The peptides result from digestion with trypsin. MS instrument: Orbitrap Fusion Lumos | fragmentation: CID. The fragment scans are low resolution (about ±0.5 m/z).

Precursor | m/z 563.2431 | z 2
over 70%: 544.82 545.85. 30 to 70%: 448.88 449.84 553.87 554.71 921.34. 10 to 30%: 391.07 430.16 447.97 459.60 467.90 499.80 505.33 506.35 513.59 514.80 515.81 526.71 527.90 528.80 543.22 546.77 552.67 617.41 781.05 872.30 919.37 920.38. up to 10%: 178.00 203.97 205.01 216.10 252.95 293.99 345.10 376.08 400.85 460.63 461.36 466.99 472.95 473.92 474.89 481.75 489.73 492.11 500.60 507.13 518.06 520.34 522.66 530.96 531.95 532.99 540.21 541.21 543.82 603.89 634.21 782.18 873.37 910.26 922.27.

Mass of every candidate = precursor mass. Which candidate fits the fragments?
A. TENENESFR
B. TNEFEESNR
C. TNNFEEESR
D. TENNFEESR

Answer: B
Matched fragment ions of the b and y series: 5 for A, 10 for B, 4 for C and 6 for D.

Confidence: firm
Peak annotations: 216.10 b2, 345.10 b3, 376.08 y3, 492.11 b4, 505.33 y4, 553.87 parent-18^2, 634.21 y5, 910.26 y7